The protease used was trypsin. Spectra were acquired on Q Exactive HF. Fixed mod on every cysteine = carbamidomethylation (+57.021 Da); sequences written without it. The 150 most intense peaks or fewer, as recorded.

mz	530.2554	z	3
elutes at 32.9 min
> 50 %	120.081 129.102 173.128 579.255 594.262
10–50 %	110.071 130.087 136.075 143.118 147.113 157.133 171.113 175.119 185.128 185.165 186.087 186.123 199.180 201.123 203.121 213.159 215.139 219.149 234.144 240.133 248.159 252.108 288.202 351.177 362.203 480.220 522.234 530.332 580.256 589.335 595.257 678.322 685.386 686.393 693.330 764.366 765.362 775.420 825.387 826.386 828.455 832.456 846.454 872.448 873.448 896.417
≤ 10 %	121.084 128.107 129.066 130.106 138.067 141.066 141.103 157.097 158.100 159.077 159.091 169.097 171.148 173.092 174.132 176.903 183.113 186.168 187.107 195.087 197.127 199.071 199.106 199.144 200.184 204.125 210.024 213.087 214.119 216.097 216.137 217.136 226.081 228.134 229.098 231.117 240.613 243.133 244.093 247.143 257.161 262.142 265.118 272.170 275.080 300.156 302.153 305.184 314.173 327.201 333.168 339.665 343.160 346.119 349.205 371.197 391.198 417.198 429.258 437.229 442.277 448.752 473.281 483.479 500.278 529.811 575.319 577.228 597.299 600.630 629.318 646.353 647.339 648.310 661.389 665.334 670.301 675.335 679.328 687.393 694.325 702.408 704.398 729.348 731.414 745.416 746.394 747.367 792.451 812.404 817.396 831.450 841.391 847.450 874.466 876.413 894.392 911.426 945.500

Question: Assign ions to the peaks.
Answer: 147.113: y1 +K, 234.144: y2 +S, 305.184: y3 +A, 362.203: y4 +G, 522.234: y5 +C, 579.255: y6 +G, 678.322: y7 +V, 339.665: y7²⁺, 825.387: y8 +F, 252.108: b2 +HN, 351.177: b3 +V, 480.220: b4 +E, 240.613: b4²⁺, 594.262: b5 +N, 693.330: b6 +V, 764.366: b7 +A, 129.102: y1-H2O, 130.087: y1-NH3, 173.092: y4-NH3²⁺, 333.168: b3-H2O, 665.334: a6, 216.097: GAS internal, 275.080: GCG internal, 343.160: NVE internal, 346.119: GCGA internal, 110.071: Imm-H, 120.081: Imm-F, 121.084: Imm-F+i, 130.106: y1-H2O+i, 580.256: y6+i, 679.328: y7+i, 765.362: b7+i, 826.386: y8+i

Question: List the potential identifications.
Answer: HNVENVAFVGCGASK, 99%
Probable co-eluting peptide: LAEVAVETAR, charge 2, m/z 529.80; its peaks: 175.119: y1, 185.128: b2, 314.173: b3, 646.353: y6, 745.416: y7, 874.466: y8, 945.500: y9